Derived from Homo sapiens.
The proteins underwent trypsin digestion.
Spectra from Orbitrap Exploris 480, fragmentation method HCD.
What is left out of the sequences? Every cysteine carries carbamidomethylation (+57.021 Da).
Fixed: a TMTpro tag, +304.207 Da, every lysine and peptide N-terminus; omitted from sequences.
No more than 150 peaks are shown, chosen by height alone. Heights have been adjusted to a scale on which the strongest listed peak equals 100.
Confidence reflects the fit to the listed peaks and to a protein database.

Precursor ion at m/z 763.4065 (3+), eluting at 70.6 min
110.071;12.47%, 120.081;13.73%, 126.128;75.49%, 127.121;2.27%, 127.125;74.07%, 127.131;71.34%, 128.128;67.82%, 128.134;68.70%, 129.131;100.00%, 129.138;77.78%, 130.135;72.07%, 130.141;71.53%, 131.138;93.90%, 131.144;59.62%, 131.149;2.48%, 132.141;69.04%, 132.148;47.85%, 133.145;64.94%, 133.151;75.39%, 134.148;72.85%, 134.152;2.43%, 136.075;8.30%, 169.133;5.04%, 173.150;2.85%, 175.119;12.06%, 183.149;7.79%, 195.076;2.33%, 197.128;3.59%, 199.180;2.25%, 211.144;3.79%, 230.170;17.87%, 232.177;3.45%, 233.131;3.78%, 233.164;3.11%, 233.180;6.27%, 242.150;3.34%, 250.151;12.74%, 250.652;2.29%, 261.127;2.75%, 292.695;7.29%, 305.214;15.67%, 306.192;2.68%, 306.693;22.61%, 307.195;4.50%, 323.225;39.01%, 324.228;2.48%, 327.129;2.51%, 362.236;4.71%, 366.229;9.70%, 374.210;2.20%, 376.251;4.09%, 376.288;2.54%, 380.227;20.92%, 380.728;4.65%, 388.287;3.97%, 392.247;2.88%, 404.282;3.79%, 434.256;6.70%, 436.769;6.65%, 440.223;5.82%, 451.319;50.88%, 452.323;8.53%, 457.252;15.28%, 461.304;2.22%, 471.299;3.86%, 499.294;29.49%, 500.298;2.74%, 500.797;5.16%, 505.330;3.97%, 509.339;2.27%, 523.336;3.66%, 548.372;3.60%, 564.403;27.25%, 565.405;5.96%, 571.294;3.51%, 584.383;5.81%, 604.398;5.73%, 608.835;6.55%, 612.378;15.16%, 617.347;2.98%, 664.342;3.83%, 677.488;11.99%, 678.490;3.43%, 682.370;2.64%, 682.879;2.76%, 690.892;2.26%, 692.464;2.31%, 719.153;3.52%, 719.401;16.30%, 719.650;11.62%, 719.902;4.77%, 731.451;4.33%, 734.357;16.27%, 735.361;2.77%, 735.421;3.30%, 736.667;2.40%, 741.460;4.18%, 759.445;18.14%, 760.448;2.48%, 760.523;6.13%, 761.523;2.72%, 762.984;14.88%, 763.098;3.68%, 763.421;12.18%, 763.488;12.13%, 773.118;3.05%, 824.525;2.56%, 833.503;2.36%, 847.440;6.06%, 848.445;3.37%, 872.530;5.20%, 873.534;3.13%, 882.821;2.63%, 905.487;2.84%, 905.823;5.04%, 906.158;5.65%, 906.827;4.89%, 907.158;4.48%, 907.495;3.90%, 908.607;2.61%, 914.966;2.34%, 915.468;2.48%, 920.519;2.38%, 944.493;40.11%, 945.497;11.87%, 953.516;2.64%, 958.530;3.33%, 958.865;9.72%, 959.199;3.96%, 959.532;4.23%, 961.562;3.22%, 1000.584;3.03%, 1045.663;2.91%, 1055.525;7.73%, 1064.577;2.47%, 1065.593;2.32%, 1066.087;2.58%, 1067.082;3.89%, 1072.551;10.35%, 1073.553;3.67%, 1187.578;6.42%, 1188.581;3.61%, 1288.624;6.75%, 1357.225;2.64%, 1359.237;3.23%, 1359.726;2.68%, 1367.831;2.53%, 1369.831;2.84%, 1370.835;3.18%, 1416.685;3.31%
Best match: GHLFLQTDQPIYNPGQR
Probability correct: 0.99
Calculated monoisotopic mass: 2287.2034 Da
Mass error: -2.5 ppm
Order not fixed by the main ion series: P14-Q16
Annotation:
175.119: y1+
457.252: y4+
571.294: y5+
734.357: y6+
847.440: y7+
944.493: y8+
1072.551: y9+
1187.578: y10+
1288.624: y11+
1416.685: y12+
362.236: b1+
499.294: b2+
250.151: b2++
612.378: b3+
306.693: b3++
759.445: b4+
380.227: b4++
872.530: b5+
436.769: b5++
1000.584: b6+
500.797: b6++
608.835: b8++
440.223: y4-NH3+
1055.525: y9-NH3+
471.299: a2+
584.383: a3+
731.451: a4+
183.149: internal PI-CO
211.144: internal PI
242.150: internal LQ
110.071: H immonium
120.081: F immonium
136.075: Y immonium
305.214: tag ion
126.128: tag reporter
127.121: tag reporter
127.125: tag reporter
127.131: tag reporter
128.128: tag reporter
128.134: tag reporter
129.131: tag reporter
129.138: tag reporter
130.135: tag reporter
130.141: tag reporter
131.138: tag reporter
131.144: tag reporter
131.149: tag reporter
132.141: tag reporter
132.148: tag reporter
133.145: tag reporter
133.151: tag reporter
134.148: tag reporter
134.152: tag reporter
250.652: b2++ isotope
307.195: b3++ isotope
380.728: b4++ isotope
500.298: b2+ isotope
735.361: y6+ isotope
760.448: b4+ isotope
848.445: y7+ isotope
873.534: b5+ isotope
945.497: y8+ isotope
1073.553: y9+ isotope
1188.581: y10+ isotope